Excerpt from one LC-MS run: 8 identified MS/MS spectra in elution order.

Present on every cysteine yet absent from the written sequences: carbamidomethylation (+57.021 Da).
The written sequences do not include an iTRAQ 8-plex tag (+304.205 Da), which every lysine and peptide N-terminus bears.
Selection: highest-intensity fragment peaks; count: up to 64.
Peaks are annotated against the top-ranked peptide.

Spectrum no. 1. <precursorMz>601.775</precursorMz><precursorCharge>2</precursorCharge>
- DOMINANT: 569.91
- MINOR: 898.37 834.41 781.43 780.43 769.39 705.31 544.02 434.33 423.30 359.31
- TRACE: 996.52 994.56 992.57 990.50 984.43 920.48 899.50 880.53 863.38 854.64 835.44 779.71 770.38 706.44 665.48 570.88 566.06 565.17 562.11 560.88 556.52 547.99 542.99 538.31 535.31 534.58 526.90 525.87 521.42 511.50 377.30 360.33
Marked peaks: 423.30 = y3; 769.39 = y6; 434.33 = b1; 780.43 = b4; 770.38 = y6 isotope; 781.43 = b4 isotope
Ranked matches:
1. ECADM[+15.9949]TR (confidence 0.90)
Share of listed intensity explained: 17%
Precursor neutral mass: 1201.535 Da
Residues the ladder does not order: C2-D4, M5-R7

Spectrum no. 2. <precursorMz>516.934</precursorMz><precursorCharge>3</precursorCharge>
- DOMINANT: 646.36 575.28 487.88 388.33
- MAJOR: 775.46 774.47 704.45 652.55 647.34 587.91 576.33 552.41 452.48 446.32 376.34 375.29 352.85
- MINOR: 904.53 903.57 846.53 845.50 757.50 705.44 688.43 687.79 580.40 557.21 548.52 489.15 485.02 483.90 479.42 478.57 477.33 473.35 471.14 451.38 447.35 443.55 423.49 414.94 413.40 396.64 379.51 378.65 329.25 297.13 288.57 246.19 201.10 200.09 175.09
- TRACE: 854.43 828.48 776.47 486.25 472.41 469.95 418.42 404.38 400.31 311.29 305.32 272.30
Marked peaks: 175.09 = y1; 246.19 = y2; 375.29 = y3; 446.32 = y4; 575.28 = y5; 646.36 = y6; 774.47 = y7; 845.50 = y8; 423.49 = y8^2+; 704.45 = b4; 352.85 = b4^2+; 903.57 = b6; 452.48 = b6^2+; 552.41 = b8^2+; 652.55 = b10^2+; 687.79 = b11^2+; 828.48 = y8-NH3; 477.33 = a2; 447.35 = y4 isotope; 647.34 = y6 isotope; 705.44 = b4 isotope; 846.53 = y8 isotope; 904.53 = b6 isotope
Ranked matches:
1. AEAQAQAEAEAR (confidence 0.99)
Share of listed intensity explained: 52%
Precursor neutral mass: 1547.780 Da
Residues the ladder does not order: A1-Q4

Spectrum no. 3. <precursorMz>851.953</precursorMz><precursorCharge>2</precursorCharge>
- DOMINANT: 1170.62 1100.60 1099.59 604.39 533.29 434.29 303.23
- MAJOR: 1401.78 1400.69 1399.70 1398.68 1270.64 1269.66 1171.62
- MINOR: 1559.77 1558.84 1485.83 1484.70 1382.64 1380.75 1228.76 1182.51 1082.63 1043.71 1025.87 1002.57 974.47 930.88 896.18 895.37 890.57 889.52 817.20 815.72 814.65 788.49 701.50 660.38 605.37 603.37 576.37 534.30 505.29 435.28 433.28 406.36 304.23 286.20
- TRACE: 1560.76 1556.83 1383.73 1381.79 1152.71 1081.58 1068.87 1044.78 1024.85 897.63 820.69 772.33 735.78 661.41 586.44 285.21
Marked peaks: 303.23 = y2; 603.37 = y5; 660.38 = y6; 788.49 = y7; 889.52 = y8; 1002.57 = y9; 1099.59 = y10; 1170.62 = y11; 1269.66 = y12; 434.29 = b1; 533.29 = b2; 604.39 = b3; 701.50 = b4; 814.65 = b5; 1043.71 = b7; 1228.76 = b9; 1400.69 = b11; 285.21 = y2-H2O; 286.20 = y2-NH3; 1081.58 = y10-H2O; 1152.71 = y11-H2O; 897.63 = b6-H2O; 406.36 = a1; 505.29 = a2; 576.37 = a3; 435.28 = b1 isotope; 534.30 = b2 isotope; 605.37 = b3 isotope; 661.41 = y6 isotope; 815.72 = b5 isotope; 890.57 = y8 isotope; 1044.78 = b7 isotope; 1171.62 = y11 isotope; 1270.64 = y12 isotope; 1401.78 = b11 isotope
Ranked matches:
1. EVAPITQGQGDQR (confidence 0.99)
Share of listed intensity explained: 73%
Precursor neutral mass: 1701.891 Da
Residues the ladder does not order: G10-D11, Q12-R13

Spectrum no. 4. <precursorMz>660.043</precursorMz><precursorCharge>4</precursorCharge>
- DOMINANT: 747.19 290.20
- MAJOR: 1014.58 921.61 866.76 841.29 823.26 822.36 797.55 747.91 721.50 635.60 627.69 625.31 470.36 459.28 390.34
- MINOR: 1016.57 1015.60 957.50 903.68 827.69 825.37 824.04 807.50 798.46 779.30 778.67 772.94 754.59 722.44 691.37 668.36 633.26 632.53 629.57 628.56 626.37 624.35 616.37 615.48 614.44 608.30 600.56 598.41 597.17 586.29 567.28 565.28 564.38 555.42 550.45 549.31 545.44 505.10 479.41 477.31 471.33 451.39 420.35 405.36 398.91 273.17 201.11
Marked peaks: 597.17 = y5; 747.19 = y13^2+; 841.29 = y15^2+; 614.44 = y16^3+; 420.35 = b1; 567.28 = b2; 668.36 = b3; 957.50 = b5; 549.31 = b2-H2O; 779.30 = b4-H2O; 797.55 = y14^2+ or b4
Ranked matches:
1. DM[+15.9949]TECSTPLPEDCSPTHSPR (confidence 0.90)
Share of listed intensity explained: 22%
Precursor neutral mass: 2636.143 Da
Residues the ladder does not order: S6-T7, P8-P15, T16-R20

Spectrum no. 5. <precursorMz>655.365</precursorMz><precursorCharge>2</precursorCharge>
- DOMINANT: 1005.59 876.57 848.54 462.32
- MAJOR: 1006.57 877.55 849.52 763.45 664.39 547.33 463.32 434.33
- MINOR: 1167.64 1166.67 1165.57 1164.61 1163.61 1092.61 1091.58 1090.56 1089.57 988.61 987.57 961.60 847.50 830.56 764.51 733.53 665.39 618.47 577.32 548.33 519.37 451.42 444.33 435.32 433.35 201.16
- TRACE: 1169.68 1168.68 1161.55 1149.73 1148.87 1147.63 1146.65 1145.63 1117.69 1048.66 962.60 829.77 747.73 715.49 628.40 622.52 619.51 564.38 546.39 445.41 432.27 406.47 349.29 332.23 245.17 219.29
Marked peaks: 349.29 = y3; 462.32 = y4; 577.32 = y5; 664.39 = y6; 763.45 = y7; 876.57 = y8; 434.33 = b1; 547.33 = b2; 733.53 = b4; 848.54 = b5; 961.60 = b6; 1048.66 = b7; 245.17 = y2-NH3; 332.23 = y3-NH3; 444.33 = y4-H2O; 628.40 = b3-H2O; 715.49 = b4-H2O; 830.56 = b5-H2O; 1117.69 = b8-H2O; 519.37 = a2; 618.47 = a3; 435.32 = b1 isotope; 463.32 = y4 isotope; 548.33 = b2 isotope; 665.39 = y6 isotope; 764.51 = y7 isotope; 849.52 = b5 isotope; 877.55 = y8 isotope; 962.60 = b6 isotope
Ranked matches:
1. ELVSDISSR (confidence 0.99)
Share of listed intensity explained: 68%
Precursor neutral mass: 1308.715 Da
Residues the ladder does not order: S8-R9

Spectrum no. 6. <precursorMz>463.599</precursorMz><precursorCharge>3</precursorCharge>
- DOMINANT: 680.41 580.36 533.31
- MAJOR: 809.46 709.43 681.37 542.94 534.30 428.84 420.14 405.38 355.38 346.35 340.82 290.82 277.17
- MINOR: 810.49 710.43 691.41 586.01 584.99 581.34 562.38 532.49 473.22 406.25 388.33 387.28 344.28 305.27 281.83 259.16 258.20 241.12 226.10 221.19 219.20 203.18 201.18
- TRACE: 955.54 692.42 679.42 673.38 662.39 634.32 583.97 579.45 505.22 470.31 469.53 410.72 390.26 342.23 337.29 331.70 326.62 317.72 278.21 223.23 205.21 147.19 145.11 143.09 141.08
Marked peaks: 579.45 = y2; 809.46 = y4; 405.38 = y4^2+; 580.36 = b3; 691.41 = y3-NH3; 562.38 = b3-H2O or y2-NH3; 581.34 = b3 isotope; 692.42 = y3-NH3 isotope
Ranked matches:
1. STSTEQK (confidence 0.85)
Share of listed intensity explained: 23%
Precursor neutral mass: 1387.775 Da
Residues the ladder does not order: S1-S3, T4-E5, Q6-K7

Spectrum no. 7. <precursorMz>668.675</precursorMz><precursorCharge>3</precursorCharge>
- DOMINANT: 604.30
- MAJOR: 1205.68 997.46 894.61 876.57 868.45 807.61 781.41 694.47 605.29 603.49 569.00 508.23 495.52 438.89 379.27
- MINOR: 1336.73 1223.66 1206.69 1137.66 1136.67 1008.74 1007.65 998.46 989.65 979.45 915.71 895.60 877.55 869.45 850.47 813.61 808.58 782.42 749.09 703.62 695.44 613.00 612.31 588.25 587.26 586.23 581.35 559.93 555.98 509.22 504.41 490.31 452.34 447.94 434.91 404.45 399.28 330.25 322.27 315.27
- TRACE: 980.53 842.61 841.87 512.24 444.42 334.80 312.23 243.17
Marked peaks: 322.27 = y2; 379.27 = y3; 508.23 = y4; 334.80 = y5^2+; 781.41 = y6; 868.45 = y7; 434.91 = y7^2+; 997.46 = y8; 555.98 = y9^2+; 452.34 = b1; 581.35 = b2; 694.47 = b3; 807.61 = b4; 894.61 = b5; 1007.65 = b6; 1136.67 = b7; 569.00 = b7^2+; 1223.66 = b8; 612.31 = b8^2+; 1336.73 = b9; 749.09 = b10^2+; 813.61 = b11^2+; 915.71 = b13^2+; 979.45 = y8-H2O; 876.57 = b5-H2O; 989.65 = b6-H2O; 559.93 = b7-H2O^2+; 1205.68 = b8-H2O; 603.49 = b8-H2O^2+; 509.22 = y4 isotope; 695.44 = b3 isotope; 782.42 = y6 isotope; 808.58 = b4 isotope; 869.45 = y7 isotope; 877.55 = b5-H2O isotope; 895.60 = b5 isotope; 980.53 = y8-H2O isotope; 998.46 = y8 isotope; 1008.74 = b6 isotope; 1137.66 = b7 isotope; 1206.69 = b8-H2O isotope
Ranked matches:
1. FEILSLESLCEGM[+15.9949]R (confidence 0.99)
Share of listed intensity explained: 64%
Precursor neutral mass: 2003.003 Da
Residues the ladder does not order: none

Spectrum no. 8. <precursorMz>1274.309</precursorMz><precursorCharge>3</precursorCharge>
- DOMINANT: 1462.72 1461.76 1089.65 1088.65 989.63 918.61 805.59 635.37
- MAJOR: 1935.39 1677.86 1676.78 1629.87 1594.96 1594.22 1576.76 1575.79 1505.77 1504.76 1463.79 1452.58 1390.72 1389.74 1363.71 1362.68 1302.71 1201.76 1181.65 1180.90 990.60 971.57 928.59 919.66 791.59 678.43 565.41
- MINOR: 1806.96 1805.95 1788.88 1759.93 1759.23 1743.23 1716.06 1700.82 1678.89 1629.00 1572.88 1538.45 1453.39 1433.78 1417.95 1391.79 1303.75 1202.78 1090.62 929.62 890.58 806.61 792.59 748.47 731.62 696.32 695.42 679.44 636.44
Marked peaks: 565.41 = y4; 678.43 = y5; 791.59 = y6; 928.59 = y7; 1201.76 = y9; 1302.71 = y10; 1389.74 = y11; 695.42 = y11^2+; 1504.76 = y12; 1575.79 = y13; 1676.78 = y14; 1805.95 = y15; 1180.90 = y21^2+; 1452.58 = y26^2+; 1594.22 = y29^2+; 635.37 = b4; 748.47 = b5; 805.59 = b6; 918.61 = b7; 989.63 = b8; 1362.68 = b11; 1461.76 = b12; 1629.87 = b14; 1700.82 = b15; 1629.00 = b29^2+; 1788.88 = y15-NH3; 971.57 = b8-H2O; 890.58 = a7; 1433.78 = a12; 731.62 = y19^3+ or b12^2+; 1088.65 = b9 or y8; 636.44 = b4 isotope; 679.44 = y5 isotope; 792.59 = y6 isotope; 806.61 = b6 isotope; 919.66 = b7 isotope; 929.62 = y7 isotope; 990.60 = b8 isotope; 1202.78 = y9 isotope; 1303.75 = y10 isotope; 1363.71 = b11 isotope; 1390.72 = y11 isotope; 1462.72 = b12 isotope; 1505.77 = y12 isotope; 1677.86 = y14 isotope; 1806.96 = y15 isotope
Ranked matches:
1. SAGDLGIAVCNVPAASVEETADSTLCHILNLYR (confidence 0.99)
Share of listed intensity explained: 81%
Precursor neutral mass: 3819.905 Da
Residues the ladder does not order: S1-D4, V9-N11, P13-A14, S16-E18, L25-C26, N30-R33

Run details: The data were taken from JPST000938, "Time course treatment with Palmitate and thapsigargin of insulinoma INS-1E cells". Organism(s): Rattus rattus. Conditions of this sample: material: INS-1E insulinoma cells; strain: INS-1E. Digestion was done with trypsin. Peptides were fragmented with CID and the spectra were recorded on LTQ Orbitrap Velos. Fragment tolerance: 0.5 m/z.